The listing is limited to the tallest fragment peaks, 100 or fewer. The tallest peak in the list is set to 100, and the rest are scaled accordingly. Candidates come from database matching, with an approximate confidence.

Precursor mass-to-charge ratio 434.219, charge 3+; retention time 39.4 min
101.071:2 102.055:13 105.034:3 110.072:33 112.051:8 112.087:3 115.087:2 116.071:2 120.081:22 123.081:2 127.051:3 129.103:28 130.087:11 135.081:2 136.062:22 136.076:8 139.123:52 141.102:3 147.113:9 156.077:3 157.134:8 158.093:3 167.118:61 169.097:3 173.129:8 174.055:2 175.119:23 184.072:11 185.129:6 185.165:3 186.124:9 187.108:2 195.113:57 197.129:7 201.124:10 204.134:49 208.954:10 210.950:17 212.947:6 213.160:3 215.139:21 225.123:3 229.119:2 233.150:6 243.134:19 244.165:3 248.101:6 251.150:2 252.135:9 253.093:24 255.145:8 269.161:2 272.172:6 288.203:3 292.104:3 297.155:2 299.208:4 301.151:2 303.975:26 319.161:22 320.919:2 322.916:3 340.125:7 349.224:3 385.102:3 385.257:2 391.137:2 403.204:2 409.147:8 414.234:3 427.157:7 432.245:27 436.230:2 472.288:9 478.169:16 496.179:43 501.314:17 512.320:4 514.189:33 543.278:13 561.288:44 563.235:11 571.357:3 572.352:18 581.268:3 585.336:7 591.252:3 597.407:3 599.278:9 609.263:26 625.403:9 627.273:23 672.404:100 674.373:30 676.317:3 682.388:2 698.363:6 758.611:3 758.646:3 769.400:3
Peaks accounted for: 147.113 is y1, 204.134 is y2, 319.161 is y3, 432.245 is y4, 561.288 is y5, 674.373 is y6, 253.093 is b2, 127.051 is b2²⁺, 340.125 is b3, 427.157 is b4, 514.189 is b5, 627.273 is b6, 129.103 is y1-H2O, 130.087 is y1-NH3, 186.124 is y2-H2O, 187.108 is y2-NH3, 301.151 is y3-H2O, 414.234 is y4-H2O, 543.278 is y5-H2O, 409.147 is b4-H2O, 496.179 is b5-H2O, 609.263 is b6-H2O, 599.278 is a6, 102.055 is imm(E), 110.072 is imm(H)
Proposed peptides:
1) HDSSSILELDGK (confident)
Elemental formula: C54H89N15O22
Monoisotopic mass: 1299.6307 Da
Bond coverage: 10 of 11
Taxon: Mus musculus
Neutral mass: 1299.635 Da

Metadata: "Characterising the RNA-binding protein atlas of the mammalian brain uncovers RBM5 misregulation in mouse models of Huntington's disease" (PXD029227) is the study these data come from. This sample is of Mus musculus origin. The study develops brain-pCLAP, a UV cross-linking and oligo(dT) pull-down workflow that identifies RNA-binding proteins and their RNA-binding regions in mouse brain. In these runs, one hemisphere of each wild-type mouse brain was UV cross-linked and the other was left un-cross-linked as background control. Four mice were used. Sample conditions: material: brain hemisphere dissociated cells; genotype: wild type (R6/2 littermate); treatment: not cross-linked; extract: oligo(dT) pull-down of RNA-bound peptides; method: Q Exactive HF, C18 nanoLC, DDA. Protease for the digest: trypsin. Dissociation method: HCD.